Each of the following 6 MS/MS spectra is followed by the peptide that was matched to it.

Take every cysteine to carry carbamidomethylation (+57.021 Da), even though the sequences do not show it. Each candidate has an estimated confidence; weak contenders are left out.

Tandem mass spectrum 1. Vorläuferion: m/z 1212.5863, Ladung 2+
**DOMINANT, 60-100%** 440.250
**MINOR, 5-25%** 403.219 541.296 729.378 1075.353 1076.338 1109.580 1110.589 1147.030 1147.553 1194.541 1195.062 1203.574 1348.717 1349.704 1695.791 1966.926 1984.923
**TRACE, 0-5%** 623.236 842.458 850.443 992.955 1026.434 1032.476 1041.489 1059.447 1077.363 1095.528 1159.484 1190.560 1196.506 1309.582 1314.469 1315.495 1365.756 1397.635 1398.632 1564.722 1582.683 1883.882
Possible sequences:
1) FSHESNDEIHLSSVISTTPPNL [0.90]
Modified residues: none
Chemical formula: C105H162N28O38
Calculated monoisotopic mass: 2423.1605 Da
Residues whose order the peaks leave open: F1-S2, H3-I9, S12-V14, S16-T17, P20-N21
Interpreted peaks: 440.250 [y4]; 541.296 [y5 +T]; 729.378 [y7 +ST]; 842.458 [y8 +I]; 1365.756 [y13]; 1095.528 [y20^2+]; 1059.447 [b9]; 1196.506 [b10 +H]; 1309.582 [b11 +L]; 1582.683 [b14 +SSV]; 1695.791 [b15 +I]; 1883.882 [b17 +ST]; 1984.923 [b18 +T]; 992.955 [b18^2+]; 1041.489 [b19^2+ +P]; 1147.030 [b21^2+ +PN]; 1348.717 [y13-NH3]; 1564.722 [b14-H2O]; 1966.926 [b18-H2O]; 1032.476 [b19-H2O^2+]; 1203.574 [parent-H2O^2+]; 403.219 [internal-ISTT]

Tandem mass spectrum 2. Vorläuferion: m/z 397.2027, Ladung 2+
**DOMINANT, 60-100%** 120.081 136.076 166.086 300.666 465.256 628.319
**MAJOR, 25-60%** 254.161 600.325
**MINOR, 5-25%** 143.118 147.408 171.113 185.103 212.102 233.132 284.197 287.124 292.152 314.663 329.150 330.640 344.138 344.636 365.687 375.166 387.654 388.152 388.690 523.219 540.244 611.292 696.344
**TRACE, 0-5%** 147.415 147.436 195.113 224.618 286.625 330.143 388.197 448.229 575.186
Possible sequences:
1) PRPNYF [0.90]
Modified residues: none
Chemical formula: C38H52N10O9
Calculated monoisotopic mass: 792.3919 Da
Residues whose order the peaks leave open: P3-N4
Interpreted peaks: 166.086 [y1 +F]; 329.150 [y2 +Y]; 540.244 [y4 +PN]; 696.344 [y5 +R]; 254.161 [b2 +PR]; 465.256 [b4 +PN]; 233.132 [b4^2+]; 628.319 [b5 +Y]; 314.663 [b5^2+]; 523.219 [y4-NH3]; 448.229 [b4-NH3]; 224.618 [b4-NH3^2+]; 611.292 [b5-NH3]; 600.325 [a5]; 388.197 [parent-H2O^2+]; 388.690 [parent-NH3^2+]; 212.102 [internal-PN]; 375.166 [internal-PNY]; 120.081 [imm. F]; 136.076 [imm. Y]

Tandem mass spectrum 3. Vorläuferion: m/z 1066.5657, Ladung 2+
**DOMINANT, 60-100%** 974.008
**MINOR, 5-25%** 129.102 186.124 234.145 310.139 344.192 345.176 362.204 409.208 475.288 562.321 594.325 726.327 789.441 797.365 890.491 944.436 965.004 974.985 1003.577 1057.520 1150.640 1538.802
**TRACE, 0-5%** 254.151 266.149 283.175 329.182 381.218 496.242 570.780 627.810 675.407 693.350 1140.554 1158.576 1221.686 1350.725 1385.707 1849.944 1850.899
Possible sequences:
1) GKPPDVSTEAFLTNLSIQSK [0.99]
Modified residues: none
Chemical formula: C94H154N24O32
Calculated monoisotopic mass: 2131.1161 Da
Residues whose order the peaks leave open: G1-K2, P4-V6, S7-T8, S19-K20
Interpreted peaks: 234.145 [y2 +SK]; 362.204 [y3 +Q]; 475.288 [y4 +I]; 562.321 [y5 +S]; 675.407 [y6 +L]; 789.441 [y7 +N]; 890.491 [y8 +T]; 1003.577 [y9 +L]; 1150.640 [y10 +F]; 1221.686 [y11 +A]; 1350.725 [y12 +E]; 1538.802 [y14 +ST]; 1849.944 [y17 +PDV]; 974.008 [y18^2+ +P]; 186.124 [b2 +GK]; 283.175 [b3 +P]; 594.325 [b6 +PDV]; 129.102 [y1-H2O]; 344.192 [y3-H2O]; 345.176 [y3-NH3]; 965.004 [y18-H2O^2+]; 266.149 [b3-NH3]; 310.139 [internal-PPD]; 329.182 [internal-LTN]; 409.208 [internal-PPDV]; 496.242 [internal-PPDVS]

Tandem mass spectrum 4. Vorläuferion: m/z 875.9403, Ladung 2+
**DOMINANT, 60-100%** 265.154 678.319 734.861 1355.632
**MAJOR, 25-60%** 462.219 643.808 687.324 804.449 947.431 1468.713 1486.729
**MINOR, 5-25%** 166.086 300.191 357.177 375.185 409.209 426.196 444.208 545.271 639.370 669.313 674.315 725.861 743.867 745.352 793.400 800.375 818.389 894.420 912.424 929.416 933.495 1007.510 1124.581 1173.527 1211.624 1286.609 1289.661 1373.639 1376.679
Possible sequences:
1) TSSVSPSTAEPELSIVF [0.99]
Modified residues: none
Chemical formula: C77H123N17O29
Calculated monoisotopic mass: 1749.8673 Da
Residues whose order the peaks leave open: T1-V4, P6-A9, P11-E12
Interpreted peaks: 166.086 [y1 +F]; 265.154 [y2 +V]; 804.449 [y7]; 933.495 [y8 +E]; 1289.661 [y12]; 375.185 [b4]; 462.219 [b5 +S]; 818.389 [b9]; 947.431 [b10 +E]; 1173.527 [b12 +PE]; 1286.609 [b13 +L]; 1373.639 [b14 +S]; 1486.729 [b15 +I]; 357.177 [b4-H2O]; 444.208 [b5-H2O]; 800.375 [b9-H2O]; 929.416 [b10-H2O]; 1355.632 [b14-H2O]; 1468.713 [b15-H2O]; 300.191 [internal-SIV]; 639.370 [internal-PELSIV]

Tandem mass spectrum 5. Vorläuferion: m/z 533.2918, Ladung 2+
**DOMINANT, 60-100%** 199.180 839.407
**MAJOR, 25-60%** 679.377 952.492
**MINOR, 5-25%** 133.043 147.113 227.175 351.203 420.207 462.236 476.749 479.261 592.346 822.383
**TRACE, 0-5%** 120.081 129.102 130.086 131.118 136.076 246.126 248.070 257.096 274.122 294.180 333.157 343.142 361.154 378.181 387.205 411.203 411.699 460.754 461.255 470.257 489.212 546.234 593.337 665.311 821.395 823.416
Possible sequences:
1) ILCSIQGFK [0.99]
Modified residues: only the fixed ones
Chemical formula: C48H80N12O13S
Calculated monoisotopic mass: 1064.5689 Da
Residues whose order the peaks leave open: none
Interpreted peaks: 147.113 [y1 +K]; 294.180 [y2 +F]; 351.203 [y3 +G]; 479.261 [y4 +Q]; 592.346 [y5 +I]; 679.377 [y6 +S]; 839.407 [y7 +C]; 420.207 [y7^2+]; 952.492 [y8 +L]; 476.749 [y8^2+]; 227.175 [b2 +IL]; 387.205 [b3 +C]; 129.102 [y1-H2O]; 130.086 [y1-NH3]; 462.236 [y4-NH3]; 821.395 [y7-H2O]; 822.383 [y7-NH3]; 411.203 [y7-H2O^2+]; 199.180 [a2]; 246.126 [internal-LC-CO]; 248.070 [internal-CS]; 274.122 [internal-LC]; 333.157 [internal-QGF]; 343.142 [internal-LCS-H2O]; 361.154 [internal-LCS]; 489.212 [internal-CSIQ]; 120.081 [imm. F]; 133.043 [imm. C(cam)]

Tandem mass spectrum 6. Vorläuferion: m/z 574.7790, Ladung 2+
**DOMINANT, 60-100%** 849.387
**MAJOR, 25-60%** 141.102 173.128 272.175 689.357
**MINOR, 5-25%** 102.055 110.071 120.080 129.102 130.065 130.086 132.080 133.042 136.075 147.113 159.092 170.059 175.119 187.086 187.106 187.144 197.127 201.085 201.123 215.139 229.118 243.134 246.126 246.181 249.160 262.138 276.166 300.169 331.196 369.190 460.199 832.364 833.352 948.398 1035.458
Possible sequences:
1) IWCLGNETR [0.99]
Modified residues: only the fixed ones
Chemical formula: C49H77N15O15S
Calculated monoisotopic mass: 1147.5444 Da
Residues whose order the peaks leave open: L4-E7
Interpreted peaks: 175.119 [y1 +R]; 276.166 [y2 +T]; 689.357 [y6]; 849.387 [y7 +C]; 1035.458 [y8 +W]; 300.169 [b2 +IW]; 460.199 [b3 +C]; 832.364 [y7-NH3]; 272.175 [a2]; 102.055 [imm. E]; 133.042 [imm. C(cam)]; 159.092 [imm. W]

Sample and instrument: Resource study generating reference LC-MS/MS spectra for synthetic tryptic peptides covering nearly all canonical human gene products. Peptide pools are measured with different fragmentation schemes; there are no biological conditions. Tandem mass spectra were obtained by HCD. Material: synthetic peptides.